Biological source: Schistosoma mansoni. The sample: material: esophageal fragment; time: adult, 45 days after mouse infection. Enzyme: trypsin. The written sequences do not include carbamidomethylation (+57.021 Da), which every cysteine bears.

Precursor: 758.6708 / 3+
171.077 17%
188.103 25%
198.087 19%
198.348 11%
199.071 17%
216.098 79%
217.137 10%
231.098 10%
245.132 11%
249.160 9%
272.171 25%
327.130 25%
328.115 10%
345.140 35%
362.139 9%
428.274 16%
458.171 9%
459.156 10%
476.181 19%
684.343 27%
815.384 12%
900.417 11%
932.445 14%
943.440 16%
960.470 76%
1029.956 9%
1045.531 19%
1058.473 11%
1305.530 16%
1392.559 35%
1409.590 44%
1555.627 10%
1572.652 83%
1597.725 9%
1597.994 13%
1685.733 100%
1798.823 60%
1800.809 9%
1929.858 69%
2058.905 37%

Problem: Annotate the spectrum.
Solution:
188.103 a2
198.087 b2-H2O
199.071 b2-NH3
216.098 b2
217.137 int(ML-CO)
231.098 int(TE)
245.132 int(ML)
272.171 y2
327.130 b3-H2O
328.115 b3-NH3
345.140 b3
362.139 int(TEM)
428.274 y3
458.171 b4-H2O
459.156 b4-NH3
476.181 b4
684.343 b6-H2O
815.384 y7-NH3
943.440 y8-NH3
960.470 y8
1029.956 y17++
1058.473 y9-NH3
1305.530 y11-NH3
1392.559 y12-NH3
1409.590 y12
1555.627 b13-H2O
1572.652 y13
1685.733 y14
1798.823 y15
1929.858 y16
2058.905 y17

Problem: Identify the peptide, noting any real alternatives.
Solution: {"NTEMLLYSSCDQMSGERPR": "99%"}

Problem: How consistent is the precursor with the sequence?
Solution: The error is +1.4 ppm, given a calculated m/z of 758.6698.

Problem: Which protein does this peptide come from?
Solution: Glycine--tRNA ligase (A0A3Q0KEV1), residues 313 to 331; it is shared, with other genes numbering 1.

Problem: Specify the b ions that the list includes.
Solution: b2, b3 and b4.